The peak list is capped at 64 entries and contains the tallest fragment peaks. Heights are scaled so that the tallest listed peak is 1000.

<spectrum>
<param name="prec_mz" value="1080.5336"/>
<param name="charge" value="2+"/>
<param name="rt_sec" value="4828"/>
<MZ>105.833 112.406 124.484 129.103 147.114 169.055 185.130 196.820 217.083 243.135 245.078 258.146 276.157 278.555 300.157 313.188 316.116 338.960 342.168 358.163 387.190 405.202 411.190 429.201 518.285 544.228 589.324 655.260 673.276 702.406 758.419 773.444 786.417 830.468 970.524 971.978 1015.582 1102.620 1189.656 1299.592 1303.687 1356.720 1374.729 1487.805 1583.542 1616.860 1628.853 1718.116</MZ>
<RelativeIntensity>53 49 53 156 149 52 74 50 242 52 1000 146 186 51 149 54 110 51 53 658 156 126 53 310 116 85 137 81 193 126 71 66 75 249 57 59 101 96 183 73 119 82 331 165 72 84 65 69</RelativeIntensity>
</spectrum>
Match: DELADEIANSSGKGALALEEK
Assignment confidence: fairly confident, 90%
Modifications: none
Monoisotopic mass: 2159.0594 Da
Error: -3.1 ppm
Cleavages seen: 18 of 20
Protein: Myosin-9 (MYH9, P35579)
Residues: 1704-1724
Taxon: Homo sapiens
Observed mass: 2159.053 Da
Peaks accounted for:
* 245.078 = b2
* 358.163 = b3
* 1374.729 = y14
* 429.201 = b4
* 830.468 = y8
* 217.083 = a2
* 673.276 = b6
* 276.157 = y2
* 1189.656 = y12
* 1487.805 = y15
* 387.190 = y3-H2O
* 129.103 = y1-H2O
* 147.114 = y1
* 300.157 = internal LAD
* 258.146 = y2-H2O
* 589.324 = y5
* 702.406 = y6
* 405.202 = y3
* 1303.687 = y13
* 518.285 = y4
* 316.116 = internal ADE
* 1015.582 = y10
* 1102.620 = y11
* 544.228 = b5
* 1616.860 = y16
* 1356.720 = y14-H2O
* 655.260 = b6-H2O
* 185.130 = internal LA
* 773.444 = y7
* 313.188 = internal GALA
* 411.190 = b4-H2O
* 243.135 = internal EL

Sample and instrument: This one is from Homo sapiens. Proteins bound to the tagged peptide were pulled down from two endometrial cancer cell lines with anti-HA antibody and compared with IgG control pull-downs to find interaction partners. Digestion of the proteins employed trypsin. Instrument: LTQ Orbitrap Elite (fragmentation by HCD).